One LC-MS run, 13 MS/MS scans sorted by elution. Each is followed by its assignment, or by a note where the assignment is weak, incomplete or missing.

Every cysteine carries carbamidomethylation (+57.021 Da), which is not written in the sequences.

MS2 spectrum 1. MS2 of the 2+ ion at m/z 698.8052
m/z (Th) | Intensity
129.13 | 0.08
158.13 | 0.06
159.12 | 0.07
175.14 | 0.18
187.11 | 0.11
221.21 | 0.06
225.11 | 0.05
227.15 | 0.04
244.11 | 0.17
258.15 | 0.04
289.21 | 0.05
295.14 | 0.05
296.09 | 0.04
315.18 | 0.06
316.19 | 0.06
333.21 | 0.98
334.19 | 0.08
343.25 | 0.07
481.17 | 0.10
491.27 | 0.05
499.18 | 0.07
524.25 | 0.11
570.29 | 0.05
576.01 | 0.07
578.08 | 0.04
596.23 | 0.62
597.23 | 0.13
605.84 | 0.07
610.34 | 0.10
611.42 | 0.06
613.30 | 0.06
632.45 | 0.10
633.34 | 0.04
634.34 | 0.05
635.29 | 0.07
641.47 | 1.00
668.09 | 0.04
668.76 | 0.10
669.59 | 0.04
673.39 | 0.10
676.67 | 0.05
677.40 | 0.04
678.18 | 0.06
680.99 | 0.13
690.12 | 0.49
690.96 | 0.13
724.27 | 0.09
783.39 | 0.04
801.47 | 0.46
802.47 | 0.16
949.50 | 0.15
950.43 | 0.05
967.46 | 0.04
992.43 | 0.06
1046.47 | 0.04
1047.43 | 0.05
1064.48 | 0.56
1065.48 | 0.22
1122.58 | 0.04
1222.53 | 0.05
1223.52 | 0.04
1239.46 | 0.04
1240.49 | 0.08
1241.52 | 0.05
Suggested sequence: DAAGSGDKPGADTGR plus a sodium ion in place of a proton (+21.982 Da), site not determined
Match confidence: 0.90
Protein match: Large ribosomal subunit protein mL53 (MRPL53, Q96EL3)
Location: 98-112
Peak identities: {"641.47": "y14++", "333.21": "y3", "596.23": "b7", "1064.48": "b12", "690.12": "precursor-H2O++", "801.47": "y8", "175.14": "y1", "802.47": "y8 isotope", "949.50": "b11", "597.23": "b7 isotope", "187.11": "b2", "632.45": "y14-H2O++", "673.39": "y7", "724.27": "b8", "159.12": "a2", "605.84": "y13++", "158.13": "y1-NH3", "1222.53": "b14", "570.29": "y12++", "950.43": "b11 isotope", "1047.43": "b12-NH3", "258.15": "b3", "1046.47": "b12-H2O", "1223.52": "b14 isotope", "783.39": "y8-H2O", "1122.58": "y12-NH3"}

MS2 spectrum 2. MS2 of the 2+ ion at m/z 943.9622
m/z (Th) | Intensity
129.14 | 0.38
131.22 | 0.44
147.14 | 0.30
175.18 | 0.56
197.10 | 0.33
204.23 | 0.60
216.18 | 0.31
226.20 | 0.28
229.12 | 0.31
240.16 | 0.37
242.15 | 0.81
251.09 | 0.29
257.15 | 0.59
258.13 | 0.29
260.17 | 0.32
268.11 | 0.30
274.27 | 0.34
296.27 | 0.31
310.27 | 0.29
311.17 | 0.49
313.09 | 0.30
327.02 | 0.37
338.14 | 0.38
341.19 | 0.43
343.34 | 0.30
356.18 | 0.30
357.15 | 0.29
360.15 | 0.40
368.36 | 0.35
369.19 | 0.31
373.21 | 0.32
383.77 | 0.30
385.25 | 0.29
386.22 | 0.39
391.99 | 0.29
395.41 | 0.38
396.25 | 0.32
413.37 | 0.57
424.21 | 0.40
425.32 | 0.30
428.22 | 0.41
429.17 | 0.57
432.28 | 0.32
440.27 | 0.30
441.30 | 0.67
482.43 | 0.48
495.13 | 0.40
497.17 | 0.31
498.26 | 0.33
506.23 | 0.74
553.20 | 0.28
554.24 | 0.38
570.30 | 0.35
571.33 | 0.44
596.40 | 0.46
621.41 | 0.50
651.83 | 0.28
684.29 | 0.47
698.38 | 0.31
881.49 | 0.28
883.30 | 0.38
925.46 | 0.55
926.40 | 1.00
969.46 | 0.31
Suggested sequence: LQQALAEQQQQN(+0.98)NTSGK
Match confidence: 0.65
Not ruled out: something else (prob. 0.35)
Peak identities: {"242.15": "b2", "506.23": "y5", "441.30": "b4", "204.23": "y2", "621.41": "y6", "554.24": "b5", "129.14": "y1-H2O", "147.14": "y1", "391.99": "y4"}

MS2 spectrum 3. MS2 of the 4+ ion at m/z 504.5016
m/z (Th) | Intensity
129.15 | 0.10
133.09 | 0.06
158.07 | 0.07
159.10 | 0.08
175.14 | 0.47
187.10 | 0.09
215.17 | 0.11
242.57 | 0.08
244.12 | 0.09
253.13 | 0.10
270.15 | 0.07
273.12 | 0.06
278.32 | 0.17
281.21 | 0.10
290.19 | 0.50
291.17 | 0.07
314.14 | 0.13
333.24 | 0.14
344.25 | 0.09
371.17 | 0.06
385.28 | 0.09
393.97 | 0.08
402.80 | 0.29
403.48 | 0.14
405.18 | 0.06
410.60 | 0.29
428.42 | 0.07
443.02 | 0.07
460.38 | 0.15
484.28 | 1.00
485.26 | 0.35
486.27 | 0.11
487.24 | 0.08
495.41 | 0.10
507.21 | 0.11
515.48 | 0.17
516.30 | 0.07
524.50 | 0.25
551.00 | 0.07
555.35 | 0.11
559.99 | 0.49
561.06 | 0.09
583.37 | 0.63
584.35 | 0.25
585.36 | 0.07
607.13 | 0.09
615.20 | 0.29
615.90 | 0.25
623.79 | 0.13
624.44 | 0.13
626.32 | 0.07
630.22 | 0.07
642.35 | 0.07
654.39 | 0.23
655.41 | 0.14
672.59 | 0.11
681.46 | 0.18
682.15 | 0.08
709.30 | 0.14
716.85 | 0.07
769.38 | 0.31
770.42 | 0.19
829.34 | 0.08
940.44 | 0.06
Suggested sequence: unknown

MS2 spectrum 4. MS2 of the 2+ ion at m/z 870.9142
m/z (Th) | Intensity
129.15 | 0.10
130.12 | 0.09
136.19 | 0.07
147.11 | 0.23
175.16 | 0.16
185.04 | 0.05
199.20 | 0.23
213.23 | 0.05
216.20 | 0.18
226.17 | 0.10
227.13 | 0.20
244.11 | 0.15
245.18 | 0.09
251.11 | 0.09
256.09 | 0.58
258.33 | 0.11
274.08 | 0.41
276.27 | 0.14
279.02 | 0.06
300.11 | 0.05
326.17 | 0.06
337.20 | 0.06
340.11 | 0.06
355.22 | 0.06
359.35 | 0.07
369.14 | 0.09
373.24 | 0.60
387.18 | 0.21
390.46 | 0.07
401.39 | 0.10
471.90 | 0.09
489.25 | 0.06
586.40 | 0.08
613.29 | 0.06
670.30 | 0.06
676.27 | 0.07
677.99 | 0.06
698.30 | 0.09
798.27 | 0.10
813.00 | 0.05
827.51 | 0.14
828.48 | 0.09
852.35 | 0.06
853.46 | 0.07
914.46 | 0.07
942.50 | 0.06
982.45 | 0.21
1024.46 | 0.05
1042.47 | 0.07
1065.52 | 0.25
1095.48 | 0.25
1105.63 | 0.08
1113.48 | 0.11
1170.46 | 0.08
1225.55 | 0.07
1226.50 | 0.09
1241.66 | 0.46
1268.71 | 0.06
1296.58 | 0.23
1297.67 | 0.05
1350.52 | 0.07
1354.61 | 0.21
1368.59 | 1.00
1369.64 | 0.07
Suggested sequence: SSVLIAQQTDTSDPEK, carrying a sodium ion in place of a proton (+21.982 Da) at an undetermined site
Match confidence: 0.90
Protein match: Ran GTPase-activating protein 1 (RANGAP1, P46060)
Location: 453-468
Peak identities: {"1368.59": "b13", "373.24": "y3", "256.09": "b3-H2O", "1241.66": "y11", "274.08": "b3", "1065.52": "b10", "147.11": "y1 or a2", "1354.61": "y12", "387.18": "b4", "175.16": "b2", "276.27": "y2", "827.51": "b8", "129.15": "y1-H2O", "369.14": "b4-H2O", "828.48": "b8 isotope", "1170.46": "y10", "1350.52": "b13-H2O", "1369.64": "b13 isotope", "1225.55": "a12", "914.46": "y8", "1042.47": "y9", "359.35": "a4", "676.27": "y6", "677.99": "y12++", "355.22": "y3-H2O", "1024.46": "y9-H2O"}

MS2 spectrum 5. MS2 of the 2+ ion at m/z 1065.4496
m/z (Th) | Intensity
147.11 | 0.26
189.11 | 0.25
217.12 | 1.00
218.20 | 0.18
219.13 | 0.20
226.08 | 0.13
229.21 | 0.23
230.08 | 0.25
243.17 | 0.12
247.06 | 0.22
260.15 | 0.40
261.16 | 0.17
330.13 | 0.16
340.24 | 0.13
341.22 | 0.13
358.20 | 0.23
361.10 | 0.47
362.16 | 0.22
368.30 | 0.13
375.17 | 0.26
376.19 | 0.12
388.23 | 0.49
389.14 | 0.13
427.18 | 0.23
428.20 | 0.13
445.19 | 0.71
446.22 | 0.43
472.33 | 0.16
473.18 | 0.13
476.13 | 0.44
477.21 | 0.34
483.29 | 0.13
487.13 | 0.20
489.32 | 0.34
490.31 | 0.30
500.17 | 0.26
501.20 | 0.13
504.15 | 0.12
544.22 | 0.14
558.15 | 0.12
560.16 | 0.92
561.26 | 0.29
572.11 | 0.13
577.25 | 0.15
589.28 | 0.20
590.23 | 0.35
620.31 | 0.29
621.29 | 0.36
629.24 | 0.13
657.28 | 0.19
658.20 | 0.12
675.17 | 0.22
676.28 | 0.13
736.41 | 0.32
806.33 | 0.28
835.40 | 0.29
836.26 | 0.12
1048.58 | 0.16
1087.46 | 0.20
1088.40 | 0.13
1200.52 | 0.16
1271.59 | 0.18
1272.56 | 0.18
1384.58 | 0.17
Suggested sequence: NQDECVIALHDCN(+0.98)GDVNR
Match confidence: 0.90
Not ruled out: NQDECVIALHDCNGDVN(+0.98)R (prob. 0.05)
Modified residues: deamidation on N13
Error: -2.6 ppm
Cleavages seen: 11 of 17
Protein match: Ubiquitin-associated protein 2-like (UBAP2L, Q14157)
Location: 64-81
Residues whose order the peaks leave open: N1-Q2, C5-V6, H10-D11, G14-D15, V16-R18
Peak identities for the first candidate: {"560.16": "y5", "388.23": "y3", "561.26": "y5 isotope", "835.40": "y7", "358.20": "b3", "675.17": "y6", "1087.46": "y9", "487.13": "b4", "657.28": "y6-H2O", "1271.59": "y11", "1272.56": "y11 isotope", "1384.58": "y12", "1200.52": "y10", "330.13": "a3", "544.22": "y9++", "226.08": "b2-NH3", "341.22": "b3-NH3", "1088.40": "y9 isotope", "340.24": "b3-H2O", "389.14": "y3 isotope", "629.24": "b5-H2O", "243.17": "b2", "836.26": "y7 isotope"}

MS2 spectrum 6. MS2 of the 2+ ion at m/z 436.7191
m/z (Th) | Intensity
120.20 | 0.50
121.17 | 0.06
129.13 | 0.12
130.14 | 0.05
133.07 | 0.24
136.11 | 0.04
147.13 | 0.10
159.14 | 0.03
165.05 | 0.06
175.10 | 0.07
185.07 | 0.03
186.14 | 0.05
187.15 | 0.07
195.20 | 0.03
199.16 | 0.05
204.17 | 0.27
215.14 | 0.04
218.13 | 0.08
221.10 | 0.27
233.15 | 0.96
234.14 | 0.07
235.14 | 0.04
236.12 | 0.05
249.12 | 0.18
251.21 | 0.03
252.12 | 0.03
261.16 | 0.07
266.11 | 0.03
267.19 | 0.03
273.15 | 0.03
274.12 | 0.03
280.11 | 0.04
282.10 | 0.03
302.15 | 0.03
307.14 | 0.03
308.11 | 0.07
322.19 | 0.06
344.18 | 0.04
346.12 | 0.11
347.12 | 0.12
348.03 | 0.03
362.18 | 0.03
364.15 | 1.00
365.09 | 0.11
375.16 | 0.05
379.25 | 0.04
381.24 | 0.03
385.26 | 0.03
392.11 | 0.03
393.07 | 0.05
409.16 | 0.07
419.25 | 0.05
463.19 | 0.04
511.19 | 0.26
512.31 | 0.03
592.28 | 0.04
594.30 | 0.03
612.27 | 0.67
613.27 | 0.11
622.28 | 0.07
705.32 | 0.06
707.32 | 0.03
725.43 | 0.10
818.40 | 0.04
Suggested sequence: FITFCGK
Match confidence: 0.99
Modified residues: only the fixed ones
Error: -2.9 ppm
Cleavages seen: 6 of 6
Protein match: Heterogeneous nuclear ribonucleoprotein R (HNRNPR, O43390)
Location: 210-216
Residues whose order the peaks leave open: none
Peak identities: {"364.15": "y3", "233.15": "a2", "612.27": "y5", "204.17": "y2", "511.19": "y4", "347.12": "y3-NH3", "129.13": "y1-H2O", "365.09": "y3 isotope", "346.12": "y3-H2O", "613.27": "y5 isotope", "147.13": "y1", "725.43": "y6", "261.16": "b2", "187.15": "y2-NH3", "186.14": "y2-H2O", "344.18": "b3-H2O", "707.32": "y6-H2O", "512.31": "y4 isotope", "594.30": "y5-H2O", "362.18": "b3"}

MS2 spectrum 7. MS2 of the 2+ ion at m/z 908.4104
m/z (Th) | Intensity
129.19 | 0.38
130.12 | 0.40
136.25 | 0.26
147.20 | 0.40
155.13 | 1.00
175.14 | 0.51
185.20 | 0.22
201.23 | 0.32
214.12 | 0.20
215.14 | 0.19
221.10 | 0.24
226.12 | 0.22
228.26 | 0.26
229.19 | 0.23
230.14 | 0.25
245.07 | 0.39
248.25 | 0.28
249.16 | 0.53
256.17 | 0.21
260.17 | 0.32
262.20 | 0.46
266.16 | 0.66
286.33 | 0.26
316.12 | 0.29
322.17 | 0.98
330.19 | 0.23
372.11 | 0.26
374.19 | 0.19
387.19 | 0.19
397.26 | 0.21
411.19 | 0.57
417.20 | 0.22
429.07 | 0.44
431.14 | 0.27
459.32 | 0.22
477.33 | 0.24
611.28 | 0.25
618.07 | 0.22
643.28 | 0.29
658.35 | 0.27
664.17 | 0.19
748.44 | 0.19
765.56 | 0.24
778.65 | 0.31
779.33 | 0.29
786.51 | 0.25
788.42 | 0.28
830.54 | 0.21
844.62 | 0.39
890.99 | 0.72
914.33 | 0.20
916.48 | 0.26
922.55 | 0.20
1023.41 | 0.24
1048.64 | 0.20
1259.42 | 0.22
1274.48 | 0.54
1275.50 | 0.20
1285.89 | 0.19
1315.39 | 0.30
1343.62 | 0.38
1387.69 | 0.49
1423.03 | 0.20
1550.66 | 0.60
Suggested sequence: HQYINEDEYEVNLK with a sodium ion in place of a proton (+21.982 Da) (unlocalised)
Match confidence: 0.90
Protein match: Ubiquitin carboxyl-terminal hydrolase 7 (USP7, Q93009)
Location: 1048-1061
Peak identities: {"266.16": "b2", "1550.66": "y12", "411.19": "b3-H2O", "1274.48": "y10", "249.16": "b2-NH3", "1387.69": "y11", "429.07": "b3", "147.20": "y1", "1343.62": "b10", "129.19": "y1-H2O", "260.17": "y2", "248.25": "b2-H2O", "136.25": "Imm-Y", "916.48": "y7", "765.56": "y6", "1023.41": "a8", "1275.50": "y10 isotope", "374.19": "y3", "748.44": "y6-NH3"}

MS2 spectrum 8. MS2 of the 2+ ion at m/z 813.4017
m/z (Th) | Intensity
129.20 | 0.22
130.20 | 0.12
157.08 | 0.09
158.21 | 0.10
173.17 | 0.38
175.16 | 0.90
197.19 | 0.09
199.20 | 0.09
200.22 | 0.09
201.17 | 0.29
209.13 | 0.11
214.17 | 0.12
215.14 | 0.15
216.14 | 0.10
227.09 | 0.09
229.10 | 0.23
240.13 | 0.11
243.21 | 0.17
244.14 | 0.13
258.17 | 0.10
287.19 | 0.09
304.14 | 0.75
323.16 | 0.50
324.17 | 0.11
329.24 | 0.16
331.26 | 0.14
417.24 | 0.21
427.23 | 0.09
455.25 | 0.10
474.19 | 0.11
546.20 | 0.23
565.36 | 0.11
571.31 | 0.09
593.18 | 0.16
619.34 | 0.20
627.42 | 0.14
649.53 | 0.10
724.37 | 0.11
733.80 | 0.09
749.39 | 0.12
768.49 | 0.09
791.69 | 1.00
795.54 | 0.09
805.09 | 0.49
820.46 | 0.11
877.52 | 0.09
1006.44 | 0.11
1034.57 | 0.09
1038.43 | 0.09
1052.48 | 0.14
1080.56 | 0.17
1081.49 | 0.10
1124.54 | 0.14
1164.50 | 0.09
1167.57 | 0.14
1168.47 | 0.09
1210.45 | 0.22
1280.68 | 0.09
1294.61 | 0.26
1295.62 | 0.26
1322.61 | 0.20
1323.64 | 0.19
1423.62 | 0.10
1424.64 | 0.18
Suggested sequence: TVQIEASTVEIEER, carrying a sodium ion in place of a proton (+21.982 Da) at an undetermined site
Match confidence: 0.35
Not ruled out: something else (prob. 0.65)
Peak identities: {"175.16": "y1", "304.14": "y2", "173.17": "a2", "201.17": "b2", "1294.61": "a12", "546.20": "y4", "1322.61": "b12", "1323.64": "b12 isotope", "1080.56": "b10", "329.24": "b3", "593.18": "b5 or y10++", "1052.48": "a10", "565.36": "a5", "649.53": "y11++", "1081.49": "b10 isotope", "157.08": "y1-H2O"}

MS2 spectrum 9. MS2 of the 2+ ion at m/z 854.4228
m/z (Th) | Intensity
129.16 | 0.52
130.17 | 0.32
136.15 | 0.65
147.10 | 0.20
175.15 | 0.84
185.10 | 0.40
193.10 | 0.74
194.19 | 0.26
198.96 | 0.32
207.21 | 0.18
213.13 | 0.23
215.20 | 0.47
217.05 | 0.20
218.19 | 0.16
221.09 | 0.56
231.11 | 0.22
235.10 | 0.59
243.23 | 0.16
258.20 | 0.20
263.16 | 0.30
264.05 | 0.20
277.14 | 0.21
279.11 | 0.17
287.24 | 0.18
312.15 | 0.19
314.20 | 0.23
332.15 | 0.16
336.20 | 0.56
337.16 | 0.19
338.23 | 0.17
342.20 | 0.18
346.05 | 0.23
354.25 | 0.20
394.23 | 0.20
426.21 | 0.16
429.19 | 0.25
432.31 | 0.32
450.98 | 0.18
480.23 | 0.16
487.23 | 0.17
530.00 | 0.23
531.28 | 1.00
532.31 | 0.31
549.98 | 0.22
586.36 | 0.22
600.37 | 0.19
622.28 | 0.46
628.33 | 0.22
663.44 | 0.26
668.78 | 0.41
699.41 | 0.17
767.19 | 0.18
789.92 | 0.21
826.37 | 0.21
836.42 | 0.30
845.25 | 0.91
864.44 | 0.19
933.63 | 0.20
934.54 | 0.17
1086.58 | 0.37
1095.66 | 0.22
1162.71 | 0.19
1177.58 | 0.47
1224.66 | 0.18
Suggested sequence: EIEIDIEPTDKVER and a sodium ion in place of a proton (+21.982 Da), position not fixed by the fragments
Match confidence: 0.90
Protein match: Ubiquitin-like protein NEDD8 (NEDD8, Q15843)
Location: 12-25
Peak identities: {"531.28": "y4", "845.25": "precursor-H2O++", "175.15": "y1", "215.20": "a2", "1177.58": "b10", "622.28": "b5", "1086.58": "y9", "532.31": "y4 isotope", "836.42": "a7", "628.33": "y5-H2O", "789.92": "y13++", "394.23": "b3", "864.44": "b7", "487.23": "y8++", "243.23": "b2"}

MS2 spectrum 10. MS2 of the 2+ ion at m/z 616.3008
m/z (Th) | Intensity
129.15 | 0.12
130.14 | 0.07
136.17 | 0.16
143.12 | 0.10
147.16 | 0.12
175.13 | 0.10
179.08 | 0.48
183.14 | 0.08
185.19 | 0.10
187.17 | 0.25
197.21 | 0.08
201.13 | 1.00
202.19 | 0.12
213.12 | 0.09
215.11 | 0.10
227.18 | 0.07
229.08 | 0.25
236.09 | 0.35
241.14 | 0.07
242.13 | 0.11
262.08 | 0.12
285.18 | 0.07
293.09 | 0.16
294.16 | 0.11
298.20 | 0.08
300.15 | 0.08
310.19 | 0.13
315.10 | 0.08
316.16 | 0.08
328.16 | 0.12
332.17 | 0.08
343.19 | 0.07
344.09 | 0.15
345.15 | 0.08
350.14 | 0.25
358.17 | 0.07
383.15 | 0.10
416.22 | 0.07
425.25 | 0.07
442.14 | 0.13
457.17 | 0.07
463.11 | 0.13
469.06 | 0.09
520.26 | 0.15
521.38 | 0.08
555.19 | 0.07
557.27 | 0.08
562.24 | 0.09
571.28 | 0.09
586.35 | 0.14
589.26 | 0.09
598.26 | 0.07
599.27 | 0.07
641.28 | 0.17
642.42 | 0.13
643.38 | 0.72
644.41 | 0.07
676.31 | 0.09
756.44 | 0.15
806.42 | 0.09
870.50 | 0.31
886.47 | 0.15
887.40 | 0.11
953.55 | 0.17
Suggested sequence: VLDEWKEYK + a sodium ion in place of a proton (+21.982 Da) (site open)
Match confidence: 0.90
Protein match: m7GpppN-mRNA hydrolase (DCP2, Q8IU60)
Location: 86-94
Peak identities: {"643.38": "b5", "136.17": "Imm-Y", "293.09": "y2-NH3", "886.47": "y6-H2O", "310.19": "y2 or b3-H2O", "328.16": "b3", "147.16": "y1", "129.15": "y1-H2O", "185.19": "a2", "589.26": "y4", "213.12": "b2", "571.28": "y4-H2O", "300.15": "a3", "644.41": "b5 isotope", "457.17": "b4"}

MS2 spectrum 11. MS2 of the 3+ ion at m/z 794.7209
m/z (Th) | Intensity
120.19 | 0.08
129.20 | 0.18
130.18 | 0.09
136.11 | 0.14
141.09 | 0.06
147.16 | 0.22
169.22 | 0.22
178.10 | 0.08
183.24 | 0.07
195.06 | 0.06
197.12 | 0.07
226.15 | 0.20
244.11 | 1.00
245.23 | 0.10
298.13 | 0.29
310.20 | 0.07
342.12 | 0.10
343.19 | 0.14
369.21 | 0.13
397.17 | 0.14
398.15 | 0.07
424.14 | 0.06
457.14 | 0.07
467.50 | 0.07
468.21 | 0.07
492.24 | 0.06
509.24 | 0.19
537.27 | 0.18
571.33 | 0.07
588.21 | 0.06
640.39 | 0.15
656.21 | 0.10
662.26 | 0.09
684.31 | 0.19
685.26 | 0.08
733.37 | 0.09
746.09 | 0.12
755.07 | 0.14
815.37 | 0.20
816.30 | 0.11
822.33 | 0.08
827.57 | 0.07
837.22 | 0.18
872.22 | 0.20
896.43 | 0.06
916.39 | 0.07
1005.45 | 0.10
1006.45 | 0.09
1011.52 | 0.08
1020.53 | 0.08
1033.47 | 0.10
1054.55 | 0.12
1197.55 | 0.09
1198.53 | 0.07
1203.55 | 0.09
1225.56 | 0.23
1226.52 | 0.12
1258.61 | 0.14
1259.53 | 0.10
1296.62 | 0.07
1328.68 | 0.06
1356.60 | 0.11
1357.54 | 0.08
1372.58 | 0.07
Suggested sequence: LNDGHFMPVLGFGTYAPAEVPK + a sodium ion in place of a proton (+21.982 Da) (site open)
Match confidence: 0.90
Peak identities: {"244.11": "y2", "147.16": "y1", "815.37": "b7", "226.15": "y2-H2O", "684.31": "b6", "509.24": "a5", "129.20": "y1-H2O", "537.27": "b5", "136.11": "Imm-Y", "1258.61": "y12", "343.19": "b3 or y3", "1054.55": "y10", "816.30": "b7 isotope", "1259.53": "y12 isotope", "662.26": "y6", "733.37": "y7", "1011.52": "b9", "685.26": "b6 isotope", "1020.53": "y19++ or b19++", "120.19": "Imm-F", "1328.68": "b12", "896.43": "y8"}

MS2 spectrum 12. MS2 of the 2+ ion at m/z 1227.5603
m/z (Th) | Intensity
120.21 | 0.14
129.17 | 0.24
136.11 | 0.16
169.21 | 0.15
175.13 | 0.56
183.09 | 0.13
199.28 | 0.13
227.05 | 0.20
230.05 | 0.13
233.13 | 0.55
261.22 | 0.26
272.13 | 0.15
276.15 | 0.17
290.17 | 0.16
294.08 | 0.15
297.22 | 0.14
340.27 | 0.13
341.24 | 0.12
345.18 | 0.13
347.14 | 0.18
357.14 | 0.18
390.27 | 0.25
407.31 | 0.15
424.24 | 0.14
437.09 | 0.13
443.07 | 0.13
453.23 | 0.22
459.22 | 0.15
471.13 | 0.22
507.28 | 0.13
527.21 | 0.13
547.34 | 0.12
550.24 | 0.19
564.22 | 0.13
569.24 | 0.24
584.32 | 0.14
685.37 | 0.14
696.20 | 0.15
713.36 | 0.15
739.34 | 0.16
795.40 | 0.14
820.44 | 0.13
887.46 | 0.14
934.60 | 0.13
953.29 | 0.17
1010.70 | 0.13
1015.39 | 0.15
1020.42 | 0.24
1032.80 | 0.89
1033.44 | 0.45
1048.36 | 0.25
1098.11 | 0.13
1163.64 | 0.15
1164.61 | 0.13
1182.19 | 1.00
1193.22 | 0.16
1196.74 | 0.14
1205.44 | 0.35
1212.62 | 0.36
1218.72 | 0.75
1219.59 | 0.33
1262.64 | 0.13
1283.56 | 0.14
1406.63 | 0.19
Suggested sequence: FIECYIAEQNMVSIAVGCATR, carrying a sodium ion in place of a proton (+21.982 Da) at an undetermined site
Match confidence: 0.90
Protein match: Transketolase (TKT, P29401)
Location: 359-379
Peak identities: {"1032.80": "y18++", "1218.72": "precursor-H2O++", "175.13": "y1", "233.13": "a2", "1033.44": "y10", "261.22": "b2", "390.27": "b3", "1048.36": "b8", "1020.42": "a8", "550.24": "b4", "1406.63": "y13", "347.14": "y3", "276.15": "y2", "136.11": "Imm-Y", "713.36": "b5", "685.37": "a5", "564.22": "y5", "507.28": "y4", "1164.61": "y11", "934.60": "y9"}

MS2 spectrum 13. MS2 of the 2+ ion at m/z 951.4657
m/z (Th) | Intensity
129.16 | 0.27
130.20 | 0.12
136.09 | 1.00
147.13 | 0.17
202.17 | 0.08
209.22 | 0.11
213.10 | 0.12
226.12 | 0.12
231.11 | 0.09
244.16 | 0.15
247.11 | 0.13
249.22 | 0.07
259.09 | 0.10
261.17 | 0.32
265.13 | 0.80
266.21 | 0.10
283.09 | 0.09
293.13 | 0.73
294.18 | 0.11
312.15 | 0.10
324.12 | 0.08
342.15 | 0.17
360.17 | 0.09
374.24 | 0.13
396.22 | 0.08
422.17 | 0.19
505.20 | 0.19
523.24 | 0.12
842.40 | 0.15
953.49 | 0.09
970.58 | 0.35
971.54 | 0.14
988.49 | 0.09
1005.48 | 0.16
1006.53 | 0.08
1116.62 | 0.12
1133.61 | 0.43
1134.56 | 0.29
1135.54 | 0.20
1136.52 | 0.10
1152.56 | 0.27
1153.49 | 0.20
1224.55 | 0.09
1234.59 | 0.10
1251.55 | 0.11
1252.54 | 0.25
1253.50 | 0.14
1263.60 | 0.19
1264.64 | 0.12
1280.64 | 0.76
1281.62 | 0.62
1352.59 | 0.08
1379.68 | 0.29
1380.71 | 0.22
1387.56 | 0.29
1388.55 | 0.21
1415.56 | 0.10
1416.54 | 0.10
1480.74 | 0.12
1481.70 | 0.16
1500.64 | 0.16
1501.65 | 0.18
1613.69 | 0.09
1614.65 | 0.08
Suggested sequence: no peptide assigned

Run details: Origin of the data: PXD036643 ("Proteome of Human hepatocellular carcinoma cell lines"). This sample is of Homo sapiens origin. Proteomic profiling of nine commonly used hepatocellular carcinoma cell lines, with each cell line's digest fractionated by high-pH reversed-phase chromatography into six fractions and analysed by data-dependent LC-MS/MS. The aim is a proteome overview of the cell lines and a spectral library for DIA quantification. The runs here are the six fractions of one replicate of the HCCLM3 cell line. Cells lysed in T-PER with sonication, FASP trypsin digestion, high-pH reversed-phase tip fractionation into six fractions; nanoLC C18 80-min gradient on Orbitrap Fusion Lumos, DDA with HCD and ion-trap MS2. The sample: run type: fraction series; strain: HCCLM3; material: cultured cells; health: hepatocellular carcinoma; medium: DMEM with 10% fetal bovine serum; extract: whole-cell lysate tryptic peptides, high-pH reversed-phase fractionated; fraction: 1. Proteolysis: trypsin. Frag. method: HCD. MS2 resolution: low (0.5 m/z tolerance).